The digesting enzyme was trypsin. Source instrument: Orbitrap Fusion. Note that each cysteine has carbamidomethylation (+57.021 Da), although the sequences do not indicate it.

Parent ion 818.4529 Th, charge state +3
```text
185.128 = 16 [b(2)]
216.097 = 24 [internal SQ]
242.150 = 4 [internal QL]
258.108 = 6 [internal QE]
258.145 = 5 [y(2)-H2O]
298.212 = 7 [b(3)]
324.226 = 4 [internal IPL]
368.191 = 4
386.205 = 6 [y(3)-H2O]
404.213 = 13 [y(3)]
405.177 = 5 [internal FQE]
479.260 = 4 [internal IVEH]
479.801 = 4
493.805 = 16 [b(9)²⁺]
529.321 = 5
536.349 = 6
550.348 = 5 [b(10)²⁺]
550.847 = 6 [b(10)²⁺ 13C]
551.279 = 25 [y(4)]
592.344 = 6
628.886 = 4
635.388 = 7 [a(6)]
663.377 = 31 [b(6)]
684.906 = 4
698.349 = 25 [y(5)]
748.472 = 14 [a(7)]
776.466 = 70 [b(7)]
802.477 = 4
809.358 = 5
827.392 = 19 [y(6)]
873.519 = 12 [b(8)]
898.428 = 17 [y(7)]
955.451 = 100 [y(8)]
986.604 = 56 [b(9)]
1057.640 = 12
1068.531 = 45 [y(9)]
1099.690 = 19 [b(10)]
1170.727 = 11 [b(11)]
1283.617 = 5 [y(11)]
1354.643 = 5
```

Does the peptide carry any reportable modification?
No reportable modification.

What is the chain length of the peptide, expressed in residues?
22 residues long.

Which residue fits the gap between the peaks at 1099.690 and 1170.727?
A gap of 71.037 fits alanine (A), residue mass 71.037.

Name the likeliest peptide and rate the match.
1) LAIVEHIPLLASQLGAEFFQEK (secure)

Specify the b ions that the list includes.
b2, b3, b6, b7, b8, b9, b10 and b11.

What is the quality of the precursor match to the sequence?
Calculated m/z 818.4528 implies an error of +0.1 ppm.